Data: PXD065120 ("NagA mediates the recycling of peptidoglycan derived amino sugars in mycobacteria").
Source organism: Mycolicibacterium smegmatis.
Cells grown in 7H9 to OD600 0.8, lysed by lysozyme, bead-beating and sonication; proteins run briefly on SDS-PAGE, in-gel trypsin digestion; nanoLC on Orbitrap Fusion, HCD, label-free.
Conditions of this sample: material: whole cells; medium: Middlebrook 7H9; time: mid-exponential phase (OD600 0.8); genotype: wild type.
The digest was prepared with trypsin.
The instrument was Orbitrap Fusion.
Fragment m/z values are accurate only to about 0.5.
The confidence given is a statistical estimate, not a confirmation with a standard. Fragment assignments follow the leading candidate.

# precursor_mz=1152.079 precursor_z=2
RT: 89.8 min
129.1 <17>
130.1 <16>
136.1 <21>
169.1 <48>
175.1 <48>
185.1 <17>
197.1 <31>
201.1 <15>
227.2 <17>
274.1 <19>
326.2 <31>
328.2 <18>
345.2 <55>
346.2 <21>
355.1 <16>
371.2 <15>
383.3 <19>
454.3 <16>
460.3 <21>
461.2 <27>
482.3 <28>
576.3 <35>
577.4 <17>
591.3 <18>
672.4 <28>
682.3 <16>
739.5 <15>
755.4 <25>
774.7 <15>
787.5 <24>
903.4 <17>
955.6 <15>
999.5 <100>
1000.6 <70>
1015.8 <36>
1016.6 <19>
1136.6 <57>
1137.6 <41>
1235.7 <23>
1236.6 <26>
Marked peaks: y1 at 175.1, y3 at 345.2, y4 at 460.3, y6 at 672.4, y7 at 787.5, y9 at 999.5, y10 at 1136.6, y11 at 1235.7, y13²⁺ at 739.5, b3 at 274.1, b4 at 371.2, b8 at 755.4, b10 at 955.6, y3-NH3 at 328.2, y19²⁺ or b20²⁺ at 1015.8, y9 M+1 at 1000.6, y10 M+1 at 1137.6
Match: SGEPVEGVAELVHPDDLVDAVR
Reliability: 99%
Mods: none
Calculated monoisotopic mass: 2302.1441 Da
Explained intensity: 55%
Backbone bonds with an ion: 13 of 21
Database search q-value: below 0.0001
Organism: Mycolicibacterium smegmatis
Order taken from the database: S1-E3, V5-V8, P14-D15, L17-V18, A20-V21